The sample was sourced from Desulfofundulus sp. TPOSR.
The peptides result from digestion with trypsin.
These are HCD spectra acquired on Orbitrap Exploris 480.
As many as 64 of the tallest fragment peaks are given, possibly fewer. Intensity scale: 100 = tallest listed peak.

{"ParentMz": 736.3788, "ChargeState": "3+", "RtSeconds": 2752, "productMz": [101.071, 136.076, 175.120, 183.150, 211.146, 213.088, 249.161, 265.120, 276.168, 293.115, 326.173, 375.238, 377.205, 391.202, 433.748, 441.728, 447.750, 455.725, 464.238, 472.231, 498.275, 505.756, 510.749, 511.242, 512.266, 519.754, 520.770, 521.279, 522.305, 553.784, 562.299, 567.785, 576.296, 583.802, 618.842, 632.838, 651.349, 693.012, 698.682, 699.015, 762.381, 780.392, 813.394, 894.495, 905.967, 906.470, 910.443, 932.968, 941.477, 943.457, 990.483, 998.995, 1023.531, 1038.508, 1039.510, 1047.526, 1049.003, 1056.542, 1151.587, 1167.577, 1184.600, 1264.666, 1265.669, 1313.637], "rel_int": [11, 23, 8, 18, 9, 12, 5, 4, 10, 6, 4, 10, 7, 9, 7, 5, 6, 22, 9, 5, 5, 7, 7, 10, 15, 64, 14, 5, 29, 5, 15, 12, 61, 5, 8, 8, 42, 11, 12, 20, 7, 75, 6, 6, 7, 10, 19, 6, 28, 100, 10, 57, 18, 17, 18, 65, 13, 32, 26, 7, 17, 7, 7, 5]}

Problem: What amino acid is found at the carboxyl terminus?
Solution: The residue is arginine (R).

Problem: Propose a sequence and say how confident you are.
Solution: LPDANRNLEQLYEEFVTR, confident

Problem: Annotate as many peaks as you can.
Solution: 175.12: y1, 276.17: y2, 375.24: y3, 522.31: y4, 651.35: y5, 780.39: y6, 943.46: y7, 472.23: y7(2+), 1056.54: y8, 1184.60: y9, 1313.64: y10, 905.97: y14(2+), 941.48: y15(2+), 999.00: y16(2+), 1047.53: y17(2+), 698.68: y17(3+), 211.15: b2, 326.17: b3, 391.20: b7(2+), 894.50: b8, 447.75: b8(2+), 1023.53: b9, 512.27: b9(2+), 1151.59: b10, 576.30: b10(2+), 1264.67: b11, 632.84: b11(2+), 762.38: y6-H2O, 1039.51: y8-NH3, 1167.58: y9-NH3, 583.80: y9-H2O(2+), 932.97: y15-NH3(2+), 990.48: y16-NH3(2+), 567.79: b10-NH3(2+), 183.15: a2, 213.09: int PD, 265.12: int YE-CO, 293.12: int YE, 101.07: Q immonium, 136.08: Y immonium, 699.02: y17(3+) M+1, 906.47: y14(2+) M+1, 1265.67: b11 M+1